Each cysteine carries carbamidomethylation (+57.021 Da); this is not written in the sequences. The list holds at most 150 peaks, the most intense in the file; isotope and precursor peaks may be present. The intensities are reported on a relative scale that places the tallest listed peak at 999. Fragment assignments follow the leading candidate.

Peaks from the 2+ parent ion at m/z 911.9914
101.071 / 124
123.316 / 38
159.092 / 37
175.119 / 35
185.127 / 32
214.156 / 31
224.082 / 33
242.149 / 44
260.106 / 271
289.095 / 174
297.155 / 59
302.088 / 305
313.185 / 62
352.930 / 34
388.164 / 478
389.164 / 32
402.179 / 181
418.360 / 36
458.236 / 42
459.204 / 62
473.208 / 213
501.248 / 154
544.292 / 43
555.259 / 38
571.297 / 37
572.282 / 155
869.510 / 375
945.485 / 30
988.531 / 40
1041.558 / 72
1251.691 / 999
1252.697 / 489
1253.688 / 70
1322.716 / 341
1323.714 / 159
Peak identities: 1251.691 (y11), 1252.697 (y11 isotope), 388.164 (b3), 869.510 (y7), 1322.716 (y12), 260.106 (b2), 402.179 (int(CQI)), 289.095 (int(CQ)), 1323.714 (y12 isotope), 572.282 (b5), 501.248 (b4), 101.071 (Q immonium), 1041.558 (y9), 313.185 (int(QIA)), 242.149 (int(QI)), 544.292 (a5), 555.259 (b5-NH3), 175.119 (y1), 185.127 (int(IA)), 389.164 (b3 isotope), 214.156 (int(QI-CO))
Best match: VCQIAPLGDPIEIELR (90%)
Mods: only the fixed ones; Formula: C80H135N21O25S; Calculated monoisotopic mass: 1821.9659 Da; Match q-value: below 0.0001; From protein: Ferrous iron transport protein A (BSQ49_08550, A0A3Q8CDW0); Taxon: Liquorilactobacillus hordei; Observed mass: 1821.968 Da

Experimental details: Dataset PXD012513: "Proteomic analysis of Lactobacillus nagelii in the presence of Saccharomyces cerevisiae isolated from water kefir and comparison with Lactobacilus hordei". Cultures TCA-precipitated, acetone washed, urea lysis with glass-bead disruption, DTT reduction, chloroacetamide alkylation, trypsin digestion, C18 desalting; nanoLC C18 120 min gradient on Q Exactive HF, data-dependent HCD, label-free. Conditions of this sample: organism: Liquorilactobacillus hordei; strain: TMW 1.1822; material: whole culture cells; treatment: none (single culture); time: 10 hour; medium: water kefir medium. The protease here was trypsin. Instrument: Q Exactive HF; fragmentation: HCD.